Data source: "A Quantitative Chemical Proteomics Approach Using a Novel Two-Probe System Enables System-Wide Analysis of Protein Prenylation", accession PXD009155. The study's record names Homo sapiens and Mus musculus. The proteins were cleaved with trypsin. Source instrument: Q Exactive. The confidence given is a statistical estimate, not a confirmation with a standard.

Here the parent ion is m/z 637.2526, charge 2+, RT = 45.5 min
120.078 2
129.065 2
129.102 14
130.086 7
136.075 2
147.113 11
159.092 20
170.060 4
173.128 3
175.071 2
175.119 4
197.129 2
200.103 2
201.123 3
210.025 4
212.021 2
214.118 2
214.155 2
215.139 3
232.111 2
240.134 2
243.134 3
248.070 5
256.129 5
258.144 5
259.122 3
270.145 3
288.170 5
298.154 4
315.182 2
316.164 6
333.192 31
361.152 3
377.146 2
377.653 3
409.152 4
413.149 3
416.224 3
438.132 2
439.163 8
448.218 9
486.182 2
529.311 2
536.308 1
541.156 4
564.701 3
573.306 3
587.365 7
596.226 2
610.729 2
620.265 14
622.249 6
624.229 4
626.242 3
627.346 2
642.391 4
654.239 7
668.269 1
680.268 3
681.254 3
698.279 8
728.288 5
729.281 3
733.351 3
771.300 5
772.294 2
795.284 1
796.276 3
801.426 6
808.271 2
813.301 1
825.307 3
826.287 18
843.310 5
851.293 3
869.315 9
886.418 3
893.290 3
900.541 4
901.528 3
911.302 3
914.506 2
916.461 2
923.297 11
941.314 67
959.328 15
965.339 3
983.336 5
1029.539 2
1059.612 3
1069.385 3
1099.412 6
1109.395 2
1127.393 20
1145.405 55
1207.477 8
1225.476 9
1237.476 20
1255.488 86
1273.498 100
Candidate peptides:
1) SSVNDIGDDWK plus a calcium ion in place of two protons (+37.947 Da), site not determined: 0.90
Protein: Avidin (AVD, P02701); Protein positions: 125-135
Fragment matches:
  129.10 y(1)-H2O
  130.09 y(1)-NH3
  147.11 y(1)
  159.09 W immonium
  175.07 b(2)
  256.13 b(3)-H2O
  315.18 y(2)-H2O
  316.16 y(2)-NH3
  333.19 y(2)
  438.13 int ND(ca)IG
  448.22 y(3)
  541.16 b(5)
  620.27 y(5)
  626.24 a(6)
  654.24 b(6)
  733.35 y(6)
  808.27 b(8)-H2O
  826.29 b(8)
  923.30 b(9)-H2O
  941.31 b(9)
  983.34 y(8)-NH3
  1127.39 b(10)
  1273.50 prec